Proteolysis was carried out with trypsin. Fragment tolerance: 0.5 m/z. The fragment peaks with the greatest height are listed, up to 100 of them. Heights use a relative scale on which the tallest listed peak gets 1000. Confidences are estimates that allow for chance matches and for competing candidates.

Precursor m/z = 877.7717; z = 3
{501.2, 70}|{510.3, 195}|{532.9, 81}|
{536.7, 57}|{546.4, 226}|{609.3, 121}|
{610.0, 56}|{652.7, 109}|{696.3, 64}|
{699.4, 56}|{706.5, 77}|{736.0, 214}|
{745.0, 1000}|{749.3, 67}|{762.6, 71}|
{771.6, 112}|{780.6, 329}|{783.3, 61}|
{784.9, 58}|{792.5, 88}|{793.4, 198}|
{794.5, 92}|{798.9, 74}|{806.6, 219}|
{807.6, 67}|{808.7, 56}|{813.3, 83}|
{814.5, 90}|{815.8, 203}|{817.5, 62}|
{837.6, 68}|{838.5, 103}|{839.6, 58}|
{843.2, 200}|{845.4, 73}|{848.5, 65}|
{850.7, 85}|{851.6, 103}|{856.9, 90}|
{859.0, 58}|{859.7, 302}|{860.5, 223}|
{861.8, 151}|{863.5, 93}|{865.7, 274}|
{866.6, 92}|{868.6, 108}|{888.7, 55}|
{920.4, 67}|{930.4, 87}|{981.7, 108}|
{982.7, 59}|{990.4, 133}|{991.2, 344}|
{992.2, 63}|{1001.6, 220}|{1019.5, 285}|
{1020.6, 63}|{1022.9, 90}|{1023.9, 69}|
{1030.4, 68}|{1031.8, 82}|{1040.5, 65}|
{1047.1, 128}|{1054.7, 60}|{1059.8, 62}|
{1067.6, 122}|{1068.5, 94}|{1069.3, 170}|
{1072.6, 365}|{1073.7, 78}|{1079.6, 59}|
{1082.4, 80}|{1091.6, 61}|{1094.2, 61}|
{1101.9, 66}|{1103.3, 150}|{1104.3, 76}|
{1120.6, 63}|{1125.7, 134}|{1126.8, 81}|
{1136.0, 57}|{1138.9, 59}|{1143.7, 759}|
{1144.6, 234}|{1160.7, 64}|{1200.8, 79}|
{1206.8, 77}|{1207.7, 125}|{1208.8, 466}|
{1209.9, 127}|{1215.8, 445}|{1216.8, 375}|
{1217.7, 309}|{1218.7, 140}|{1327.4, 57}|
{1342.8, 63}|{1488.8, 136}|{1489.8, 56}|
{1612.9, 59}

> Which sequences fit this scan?
AAAAAAAATM[Oxidation]ALAAPSSPTPESPTM[Oxidation]LTK
Estimated confidence: confident

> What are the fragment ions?
| m/z | ion |
|---|---|
| 510.3 | y9²⁺ |
| 609.3 | y5 |
| 706.5 | y6 |
| 736.0 | y14-H2O²⁺ |
| 745.0 | y14²⁺ |
| 771.6 | y15-H2O²⁺ |
| 780.6 | y15²⁺ |
| 793.4 | y7 |
| 794.5 | y7 isotope |
| 817.5 | b10 |
| 863.5 | y17-H2O²⁺ |
| 981.7 | y19²⁺ |
| 1001.6 | b12 |
| 1019.5 | y9 |
| 1020.6 | y9 isotope |
| 1067.6 | y21²⁺ |
| 1072.6 | b13 |
| 1073.7 | b13 isotope |
| 1103.3 | y22²⁺ |
| 1120.6 | y10 |
| 1143.7 | b14 |
| 1144.6 | b14 isotope |
| 1217.7 | y11 |
| 1218.7 | y11 isotope |
| 1488.8 | y14 |
| 1489.8 | y14 isotope |

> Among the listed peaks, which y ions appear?
y5, y6, y7, y9, y10, y11, y14, y15, y19, y21 and y22.

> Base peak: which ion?
It is y14²⁺ at m/z 745.0: the last 14 residues (PSSPTPESPTMLTK), charge 2+.

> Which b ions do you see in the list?
b10, b12, b13 and b14.

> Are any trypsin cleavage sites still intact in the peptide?
It has none.